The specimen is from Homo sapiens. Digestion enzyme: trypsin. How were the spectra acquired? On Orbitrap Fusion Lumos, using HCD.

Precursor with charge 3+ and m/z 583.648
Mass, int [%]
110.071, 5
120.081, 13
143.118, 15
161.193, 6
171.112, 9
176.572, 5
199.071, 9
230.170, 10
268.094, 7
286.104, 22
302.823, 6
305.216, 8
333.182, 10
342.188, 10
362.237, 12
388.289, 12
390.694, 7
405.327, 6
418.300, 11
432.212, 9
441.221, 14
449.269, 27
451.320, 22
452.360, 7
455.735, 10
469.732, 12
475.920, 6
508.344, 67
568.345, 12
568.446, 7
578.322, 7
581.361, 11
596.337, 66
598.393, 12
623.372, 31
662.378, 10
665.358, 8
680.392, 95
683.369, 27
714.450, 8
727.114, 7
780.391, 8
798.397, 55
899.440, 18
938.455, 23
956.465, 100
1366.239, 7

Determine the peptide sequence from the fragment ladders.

The precursor at m/z 583.648 with charge 3+ has a neutral mass of 1747.922 Da.

y ions read from the C-terminal end; the starting point is water plus a proton (19.018):
y1 451.320: +432.302 = K(+304.21)
y2 508.344: +57.024 = G
y3 623.372: +115.028 = D
y4 680.392: +57.020 = G
Intact peptide (MH+) less the final y ion: 1068.54 = residues left unassigned

b ions: N-terminus first, starting mass one proton (1.007):
b1 362.237: +361.230 = G with the terminal +304.21
b2 449.269: +87.032 = S
b3 596.337: +147.068 = F
b4 683.369: +87.032 = S
b5 798.397: +115.028 = D
b6 899.440: +101.043 = T
b7 956.465: +57.025 = G

From b 956.465, y 680.392 and the neutral mass: 113.08 = L/I

Record: peptide (tmtpro)-GSFSDTGLGDGK(tmtpro), matched; mass 1747.924 Da, calculated. Caveat: nothing in these steps tells L from I.

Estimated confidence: 99%
Assignments: 120.08 immonium F, 143.12 GL-CO internal, 171.11 GL internal, 305.22 cleaved tag, 362.24 b1, 449.27 b2, 451.32 y1, 508.34 y2, 568.35 a3, 578.32 b3-H2O, 596.34 b3, 623.37 y3, 662.38 y4-H2O, 665.36 b4-H2O, 680.39 y4, 683.37 b4, 780.39 b5-H2O, 798.40 b5, 899.44 b6, 938.46 b7-H2O, 956.47 b7